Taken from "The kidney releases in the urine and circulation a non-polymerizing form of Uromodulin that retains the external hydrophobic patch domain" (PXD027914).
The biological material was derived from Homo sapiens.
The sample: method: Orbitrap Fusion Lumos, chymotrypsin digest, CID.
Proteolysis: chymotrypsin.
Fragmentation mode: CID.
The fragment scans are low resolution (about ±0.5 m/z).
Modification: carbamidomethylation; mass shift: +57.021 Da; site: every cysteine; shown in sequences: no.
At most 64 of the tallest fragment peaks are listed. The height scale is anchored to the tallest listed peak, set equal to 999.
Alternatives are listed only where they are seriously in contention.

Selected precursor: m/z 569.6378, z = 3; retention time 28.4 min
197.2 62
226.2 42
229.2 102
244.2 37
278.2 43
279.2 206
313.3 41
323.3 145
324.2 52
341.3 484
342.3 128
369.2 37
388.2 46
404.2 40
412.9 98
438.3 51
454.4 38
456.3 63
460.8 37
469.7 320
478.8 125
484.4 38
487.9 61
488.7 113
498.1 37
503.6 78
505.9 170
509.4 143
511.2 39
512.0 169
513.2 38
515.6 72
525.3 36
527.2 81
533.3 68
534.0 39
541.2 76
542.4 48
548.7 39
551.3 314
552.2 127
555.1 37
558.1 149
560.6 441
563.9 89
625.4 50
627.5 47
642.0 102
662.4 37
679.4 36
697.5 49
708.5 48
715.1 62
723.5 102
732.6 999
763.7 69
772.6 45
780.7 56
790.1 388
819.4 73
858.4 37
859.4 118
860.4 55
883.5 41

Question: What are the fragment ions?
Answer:
m/z 244.2: b2
m/z 279.2: y2-H2O
m/z 323.3: b3-H2O
m/z 341.3: b3
m/z 412.9: y7++
m/z 454.4: b4
m/z 488.7: y13+++
m/z 505.9: y9++
m/z 509.4: b14+++
m/z 512.0: y4
m/z 527.2: y14+++
m/z 625.4: y5
m/z 627.5: y11++
m/z 662.4: b12++
m/z 679.4: b6-H2O
m/z 723.5: y13-H2O++
m/z 732.6: y13++
m/z 790.1: y14++
m/z 883.5: b8

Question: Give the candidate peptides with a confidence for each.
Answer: {"KDPLKDGEAKIKSDY": "99%"}

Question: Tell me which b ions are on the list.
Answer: b2, b3, b4, b8, b12 and b14.

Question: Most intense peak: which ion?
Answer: m/z 732.6 = y13++; the last 13 residues (PLKDGEAKIKSDY), charge 2+.

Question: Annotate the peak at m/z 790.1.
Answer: Peak m/z 790.1 -> y14++: the last 14 residues (DPLKDGEAKIKSDY), charge 2+.